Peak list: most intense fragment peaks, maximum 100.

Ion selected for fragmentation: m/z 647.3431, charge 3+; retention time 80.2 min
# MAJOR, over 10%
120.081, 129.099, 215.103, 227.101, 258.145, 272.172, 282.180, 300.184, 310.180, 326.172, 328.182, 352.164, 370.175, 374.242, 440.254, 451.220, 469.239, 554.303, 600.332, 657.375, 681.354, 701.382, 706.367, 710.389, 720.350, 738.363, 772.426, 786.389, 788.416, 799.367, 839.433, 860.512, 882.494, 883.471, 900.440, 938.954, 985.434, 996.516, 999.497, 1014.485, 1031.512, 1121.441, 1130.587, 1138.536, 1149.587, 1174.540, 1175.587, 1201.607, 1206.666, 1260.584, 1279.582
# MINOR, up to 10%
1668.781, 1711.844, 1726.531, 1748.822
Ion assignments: y(5)+ = 600.332 | b(3)+ = 328.182 | b(3)-H2O+ = 310.180 | y(9)+ = 1031.512 | y(6)+ = 701.382 | y(10)+ = 1130.587 | y(7)+ = 772.426 | b(2)+ = 215.103 | internal PEV = 326.172 | y(3)+ = 374.242 | y(11)+ = 1201.607 | internal PE = 227.101 | y(2)-NH3+ = 258.145 | y(9)-NH3+ = 1014.485
Interpretation: [Acetyl]-ATLIGGPSAVMQATPEVQK (confident)
Mods: acetylation on the N-terminus; Calculated monoisotopic mass: 1939.0085 Da; Precursor error: -0.5 ppm; Share of listed intensity explained: 47%; Backbone bonds with an ion: 9 of 18; Order not fixed by the main ion series: A1-T2, I4-S8, M11-Q12, P15-E16, V17-K19

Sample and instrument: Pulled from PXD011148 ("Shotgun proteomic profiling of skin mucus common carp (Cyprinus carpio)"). Origin (species): Cyprinus carpio. Sample conditions: material: skin mucus; treatment: Ichthyophthirius multifiliis exposure by cohabitation; time: 1 day post-exposure; group: exposed 1 day. Digestion protease: trypsin. The peptides were measured on TripleTOF 5600.